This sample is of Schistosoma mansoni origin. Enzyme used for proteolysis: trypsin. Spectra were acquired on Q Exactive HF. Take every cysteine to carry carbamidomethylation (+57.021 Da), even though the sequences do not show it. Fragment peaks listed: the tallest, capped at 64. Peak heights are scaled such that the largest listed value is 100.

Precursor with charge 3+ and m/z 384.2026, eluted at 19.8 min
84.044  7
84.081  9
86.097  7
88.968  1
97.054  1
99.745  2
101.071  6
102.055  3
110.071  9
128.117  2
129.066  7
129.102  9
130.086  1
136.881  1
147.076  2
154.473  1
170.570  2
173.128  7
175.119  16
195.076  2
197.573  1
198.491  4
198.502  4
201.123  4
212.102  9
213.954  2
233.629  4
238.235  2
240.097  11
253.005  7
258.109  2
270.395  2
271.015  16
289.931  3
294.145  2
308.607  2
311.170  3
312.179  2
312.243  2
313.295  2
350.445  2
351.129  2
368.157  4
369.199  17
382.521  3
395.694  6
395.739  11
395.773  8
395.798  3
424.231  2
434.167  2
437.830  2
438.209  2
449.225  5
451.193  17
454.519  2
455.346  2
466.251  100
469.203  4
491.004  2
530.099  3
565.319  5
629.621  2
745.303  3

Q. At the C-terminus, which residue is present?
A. It is arginine (R).

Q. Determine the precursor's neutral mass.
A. 1149.586 Da, which is the difference m/z − 1.00728 multiplied by 3.

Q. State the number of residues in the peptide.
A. Length: 10 residues.

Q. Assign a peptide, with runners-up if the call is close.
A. EQQTVVPGHR
Confidence in the match: secure, 99%

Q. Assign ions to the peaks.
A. 466.251 [y4] | 369.199 [y3] | 175.119 [y1] | 240.097 [b2-H2O] | 110.071 [imm. H] | 84.044 [imm. E-H2O] | 173.128 [int(TV-CO)] | 101.071 [imm. Q] | 565.319 [y5] | 449.225 [y4-NH3] | 469.203 [b4-H2O] | 233.629 [y4²⁺] | 368.157 [b3-H2O] | 201.123 [int(TV)] | 102.055 [a1] | 258.109 [b2] | 312.179 [y2]

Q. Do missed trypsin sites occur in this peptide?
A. No site was missed.

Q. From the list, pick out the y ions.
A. y1, y2, y3, y4 and y5.

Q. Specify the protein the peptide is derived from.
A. Putative preprotein translocase secy subunit (Sec61) (G4VHS1), residues 394 to 403.